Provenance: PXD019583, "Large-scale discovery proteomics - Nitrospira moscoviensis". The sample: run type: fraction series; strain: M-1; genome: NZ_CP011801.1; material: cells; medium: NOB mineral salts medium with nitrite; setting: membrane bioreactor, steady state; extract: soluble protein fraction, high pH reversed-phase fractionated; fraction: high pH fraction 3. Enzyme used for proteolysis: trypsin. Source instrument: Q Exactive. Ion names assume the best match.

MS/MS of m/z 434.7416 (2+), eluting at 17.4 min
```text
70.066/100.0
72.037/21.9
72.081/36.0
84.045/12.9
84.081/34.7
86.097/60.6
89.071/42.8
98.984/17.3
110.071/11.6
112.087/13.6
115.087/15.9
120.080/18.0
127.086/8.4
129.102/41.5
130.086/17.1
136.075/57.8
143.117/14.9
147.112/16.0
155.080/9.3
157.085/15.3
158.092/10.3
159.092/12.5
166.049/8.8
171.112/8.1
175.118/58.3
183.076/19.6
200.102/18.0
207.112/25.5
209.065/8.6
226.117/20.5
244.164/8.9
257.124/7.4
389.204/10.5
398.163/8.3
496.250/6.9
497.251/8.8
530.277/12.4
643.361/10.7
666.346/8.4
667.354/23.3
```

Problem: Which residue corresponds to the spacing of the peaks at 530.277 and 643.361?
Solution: The difference is 113.084, which corresponds to leucine or isoleucine (L/I), residue mass 113.084.

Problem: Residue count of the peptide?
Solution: 7 residues in total.

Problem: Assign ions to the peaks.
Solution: y1 +R (175.118), y4 +HFA (530.277), y5 +I (643.361), b2 +PQ (226.117), y1-17 (158.092), imm. P (70.066), imm. Q-17 (84.045), imm. L/I (86.097), imm. H (110.071), imm. R-17 (112.087), imm. F (120.080)

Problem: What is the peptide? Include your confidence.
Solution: PQIHFAR [0.85]

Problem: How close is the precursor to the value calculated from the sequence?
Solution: Computed m/z 434.7430, giving -3.3 ppm error.